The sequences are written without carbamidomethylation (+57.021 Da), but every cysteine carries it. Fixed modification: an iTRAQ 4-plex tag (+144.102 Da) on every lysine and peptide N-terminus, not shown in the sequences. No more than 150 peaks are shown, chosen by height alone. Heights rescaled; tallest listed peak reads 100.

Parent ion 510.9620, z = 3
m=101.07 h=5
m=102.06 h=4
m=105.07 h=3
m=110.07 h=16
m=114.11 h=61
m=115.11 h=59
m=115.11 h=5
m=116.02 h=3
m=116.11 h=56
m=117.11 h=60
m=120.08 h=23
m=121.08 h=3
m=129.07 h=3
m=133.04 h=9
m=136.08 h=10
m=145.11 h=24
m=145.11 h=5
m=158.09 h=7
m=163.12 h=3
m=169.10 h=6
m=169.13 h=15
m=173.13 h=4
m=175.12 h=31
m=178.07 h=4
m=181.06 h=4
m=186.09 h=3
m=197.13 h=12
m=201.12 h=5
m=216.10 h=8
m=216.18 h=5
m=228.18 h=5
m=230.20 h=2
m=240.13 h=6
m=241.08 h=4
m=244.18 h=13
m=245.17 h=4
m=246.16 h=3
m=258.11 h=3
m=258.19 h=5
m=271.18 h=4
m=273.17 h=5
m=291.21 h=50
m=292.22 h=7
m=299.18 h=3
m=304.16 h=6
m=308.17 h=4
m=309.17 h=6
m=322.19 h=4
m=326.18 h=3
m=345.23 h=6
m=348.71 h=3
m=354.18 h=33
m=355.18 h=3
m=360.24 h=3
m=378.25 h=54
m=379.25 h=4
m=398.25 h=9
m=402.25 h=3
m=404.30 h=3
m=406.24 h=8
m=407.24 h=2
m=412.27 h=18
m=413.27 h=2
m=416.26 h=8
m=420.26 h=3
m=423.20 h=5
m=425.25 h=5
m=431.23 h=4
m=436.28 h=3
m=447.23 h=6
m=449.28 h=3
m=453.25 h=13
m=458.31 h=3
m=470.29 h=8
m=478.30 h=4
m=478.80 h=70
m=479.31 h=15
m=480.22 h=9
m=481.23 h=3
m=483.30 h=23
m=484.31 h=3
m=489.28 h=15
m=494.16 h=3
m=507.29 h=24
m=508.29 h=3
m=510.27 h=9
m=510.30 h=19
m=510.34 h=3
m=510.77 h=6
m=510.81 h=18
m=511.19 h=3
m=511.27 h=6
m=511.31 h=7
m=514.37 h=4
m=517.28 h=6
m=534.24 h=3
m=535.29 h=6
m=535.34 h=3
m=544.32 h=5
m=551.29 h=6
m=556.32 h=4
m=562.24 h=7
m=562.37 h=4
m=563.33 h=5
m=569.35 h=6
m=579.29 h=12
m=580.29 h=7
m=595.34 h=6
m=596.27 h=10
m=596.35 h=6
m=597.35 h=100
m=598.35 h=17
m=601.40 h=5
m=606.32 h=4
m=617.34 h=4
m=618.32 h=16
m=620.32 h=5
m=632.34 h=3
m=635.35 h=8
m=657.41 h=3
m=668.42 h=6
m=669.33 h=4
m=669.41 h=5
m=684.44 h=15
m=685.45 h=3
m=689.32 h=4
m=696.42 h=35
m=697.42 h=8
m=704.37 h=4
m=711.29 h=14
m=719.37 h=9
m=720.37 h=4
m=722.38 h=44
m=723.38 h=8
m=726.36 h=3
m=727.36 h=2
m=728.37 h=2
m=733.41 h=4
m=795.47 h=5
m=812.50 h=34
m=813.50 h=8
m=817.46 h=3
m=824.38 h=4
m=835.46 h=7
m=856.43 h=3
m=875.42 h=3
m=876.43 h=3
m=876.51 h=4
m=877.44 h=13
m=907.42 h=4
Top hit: VPAANVLSQESK (near certain)
Precursor mass error: -1.0 ppm
Matched intensity: 52%
Backbone bonds with an ion: 10 of 11
Source protein: Isovaleryl-CoA dehydrogenase, mitochondrial (Ivd, Q9JHI5)
Position in protein: 261-272
Protein's organism: Mus musculus
What each peak is:
m/z 291.21: y1
m/z 378.25: y2
m/z 507.29: y3
m/z 635.35: y4
m/z 722.38: y5
m/z 835.46: y6
m/z 244.18: b1
m/z 412.27: b3
m/z 483.30: b4
m/z 597.35: b5
m/z 696.42: b6
m/z 360.24: y2-H2O
m/z 489.28: y3-H2O
m/z 617.34: y4-H2O
m/z 618.32: y4-NH3
m/z 309.17: y4-H2O 2+
m/z 704.37: y5-H2O
m/z 817.46: y6-H2O
m/z 216.18: a1
m/z 569.35: a5
m/z 668.42: a6
m/z 240.13: int PAA
m/z 354.18: int PAAN
m/z 453.25: int PAANV
m/z 101.07: imm. Q
m/z 102.06: imm. E
m/z 145.11: cleaved tag
m/z 114.11: reporter
m/z 115.11: reporter
m/z 115.11: reporter
m/z 116.11: reporter
m/z 117.11: reporter
m/z 292.22: y1 isotope
m/z 355.18: int PAAN isotope
m/z 379.25: y2 isotope
m/z 413.27: b3 isotope
m/z 484.31: b4 isotope
m/z 508.29: y3 isotope
m/z 598.35: b5 isotope
m/z 697.42: b6 isotope
m/z 723.38: y5 isotope

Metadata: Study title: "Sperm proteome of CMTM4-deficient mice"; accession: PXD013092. This sample is of Mus musculus origin. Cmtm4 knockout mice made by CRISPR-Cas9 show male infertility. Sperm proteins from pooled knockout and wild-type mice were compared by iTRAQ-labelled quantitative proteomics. Protease for the digest: trypsin. The instrument used was Q Exactive.